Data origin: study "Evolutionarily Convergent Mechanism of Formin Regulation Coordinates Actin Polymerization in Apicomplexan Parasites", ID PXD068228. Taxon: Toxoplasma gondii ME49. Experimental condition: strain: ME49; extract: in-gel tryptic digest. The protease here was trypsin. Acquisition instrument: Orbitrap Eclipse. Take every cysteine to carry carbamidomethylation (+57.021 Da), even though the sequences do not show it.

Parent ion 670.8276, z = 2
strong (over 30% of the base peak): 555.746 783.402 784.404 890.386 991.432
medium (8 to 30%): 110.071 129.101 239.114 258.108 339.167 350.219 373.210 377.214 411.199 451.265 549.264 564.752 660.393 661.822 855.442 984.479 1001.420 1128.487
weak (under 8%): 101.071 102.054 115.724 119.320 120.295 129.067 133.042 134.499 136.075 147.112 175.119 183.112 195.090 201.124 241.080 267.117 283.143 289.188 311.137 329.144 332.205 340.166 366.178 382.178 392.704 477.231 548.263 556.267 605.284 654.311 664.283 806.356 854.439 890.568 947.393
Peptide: LVHTPEDGDTTR
Est. probability: 0.99
Molecular formula: C55H89N17O22 | Theoretical neutral mass: 1339.6368 Da | Bond coverage: 7 of 11 | Protein: SAG-related sequence SRS44 (SRS44, S8EZL1) | Neutral mass: 1339.641 Da
Fragment matches:
| m/z | ion |
|---|---|
| 102.054 | imm E |
| 110.071 | imm H |
| 175.119 | y1 |
| 239.114 | internal-HT |
| 332.205 | b3-H2O |
| 350.219 | b3 |
| 377.214 | y3 |
| 451.265 | b4 |
| 549.264 | y5 |
| 555.746 | y10-H2O++ |
| 564.752 | y10++ |
| 605.284 | y11-H2O++ |
| 661.822 | precursor-H2O++ |
| 664.283 | y6 |
| 890.386 | y8 |
| 991.432 | y9 |
| 1128.487 | y10 |
Probably co-isolated: EVQEAPGGGAAPEK (2+), giving y1 147.112, y3 373.210, b6 654.311, y9 783.402, y10 854.439